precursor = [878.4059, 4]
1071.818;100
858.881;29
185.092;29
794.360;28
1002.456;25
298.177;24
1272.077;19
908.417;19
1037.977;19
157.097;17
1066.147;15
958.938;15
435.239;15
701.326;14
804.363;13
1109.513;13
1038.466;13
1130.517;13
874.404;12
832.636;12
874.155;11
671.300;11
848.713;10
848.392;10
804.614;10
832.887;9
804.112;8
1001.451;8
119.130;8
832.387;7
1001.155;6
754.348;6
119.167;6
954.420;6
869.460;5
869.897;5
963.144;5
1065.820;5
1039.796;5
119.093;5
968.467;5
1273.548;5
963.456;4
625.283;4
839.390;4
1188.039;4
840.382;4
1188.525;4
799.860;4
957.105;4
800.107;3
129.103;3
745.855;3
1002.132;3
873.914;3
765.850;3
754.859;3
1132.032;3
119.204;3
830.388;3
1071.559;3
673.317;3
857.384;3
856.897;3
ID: SPLPDDQSKPADGQASTVEGEGSGESDGQRPQQR [very likely, 90%]
Mods: none
Chemical formula: C140H224N46O60
Precursor error: +1.5 ppm
Matched intensity: 77%
Observed mass: 3509.594 Da
Annotation:
a2	157.097
b2	185.092
b3	298.177
y7++	435.239
b6	625.283
internal-PDDQSK	671.300
y13++	701.326
b15++	754.348
y14++	765.850
y15++	794.360
y31++++	804.112
y31++++ iso1	804.363
y31++++ iso2	804.614
y32++++	832.387
y32++++ iso1	832.636
y32++++ iso2	832.887
b17-H2O++	839.390
b8	840.382
b17++	848.392
y16++	858.881
y7	869.460
prec-H2O++++	873.914
prec-NH3++++	874.155
prec-NH3++++ iso1	874.404
y17++	908.417
y18++	958.938
b9	968.467
y19++	1002.456
y20++	1037.977
y31+++	1071.818
y32+++	1109.513
y22++	1130.517
y23++	1188.039
y25++	1272.077

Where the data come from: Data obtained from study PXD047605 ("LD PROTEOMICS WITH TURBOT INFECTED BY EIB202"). Sample organism: Scophthalmus maximus. Sample details: material: liver lipid droplets; time: 48 hours post-injection; treatment: PBS injection (control). The peptides result from digestion with trypsin. MS/MS on Q Exactive HF, fragmentation by HCD.